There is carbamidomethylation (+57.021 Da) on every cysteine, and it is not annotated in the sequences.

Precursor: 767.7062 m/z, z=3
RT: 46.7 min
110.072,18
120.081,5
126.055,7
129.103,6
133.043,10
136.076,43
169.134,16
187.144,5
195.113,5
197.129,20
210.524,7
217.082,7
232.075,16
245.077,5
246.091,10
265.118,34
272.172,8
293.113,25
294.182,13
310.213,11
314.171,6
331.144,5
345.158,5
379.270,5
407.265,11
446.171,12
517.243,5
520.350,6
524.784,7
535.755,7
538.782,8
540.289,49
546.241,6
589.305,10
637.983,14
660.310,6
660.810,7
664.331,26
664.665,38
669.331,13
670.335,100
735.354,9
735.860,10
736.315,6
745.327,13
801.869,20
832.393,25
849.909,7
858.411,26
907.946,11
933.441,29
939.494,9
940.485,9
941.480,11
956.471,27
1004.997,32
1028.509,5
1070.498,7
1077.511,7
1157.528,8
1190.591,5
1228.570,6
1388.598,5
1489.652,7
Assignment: YEPPVIITCASHTYEPGNPR
Estimated confidence: 0.99
Modifications: only the fixed ones
Error: +3.1 ppm
Intensity explained: 73%
Precursor neutral mass: 2300.097 Da
Stretches of unproven order: Y1-E2, P16-N18, P19-R20
Labelled peaks:
110.072,18 = H immonium
120.081,5 = ?
126.055,7 = ?
129.103,6 = ?
133.043,10 = C(cam) immonium
136.076,43 = Y immonium
169.134,16 = internal PV-28
187.144,5 = ?
195.113,5 = internal PP
197.129,20 = internal PV
210.524,7 = ?
217.082,7 = ?
232.075,16 = internal CA
245.077,5 = ?
246.091,10 = ?
265.118,34 = a(2)
272.172,8 = y(2)
293.113,25 = b(2)
294.182,13 = internal PPV
310.213,11 = internal PVI
314.171,6 = ?
331.144,5 = ?
345.158,5 = ?
379.270,5 = ?
407.265,11 = internal PPVI
446.171,12 = ?
517.243,5 = ?
520.350,6 = internal PPVII
524.784,7 = ?
535.755,7 = y(9)(2+)
538.782,8 = ?
540.289,49 = y(5)
546.241,6 = ?
589.305,10 = ?
637.983,14 = y(17)(3+)
660.310,6 = ?
660.810,7 = ?
664.331,26 = ?
664.665,38 = ?
669.331,13 = y(6)
670.335,100 = y(18)(3+)
735.354,9 = b(13)(2+)
735.860,10 = b(13)(2+) isotope
736.315,6 = y(13)-18(2+)
745.327,13 = y(13)(2+)
801.869,20 = y(14)(2+)
832.393,25 = y(7)
849.909,7 = ?
858.411,26 = y(15)(2+)
907.946,11 = y(16)(2+)
933.441,29 = y(8)
939.494,9 = ?
940.485,9 = ?
941.480,11 = ?
956.471,27 = y(17)(2+)
1004.997,32 = y(18)(2+)
1028.509,5 = ?
1070.498,7 = y(9)
1077.511,7 = ?
1157.528,8 = y(10)
1190.591,5 = ?
1228.570,6 = y(11)
1388.598,5 = y(12)
1489.652,7 = y(13)

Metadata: This one is from Actinia fragacea. Sample details: extract: SDT buffer protein extract, trypsin digest. The peptides come from proteins digested with trypsin. Fragmentation was carried out by HCD, with Q Exactive HF as the instrument.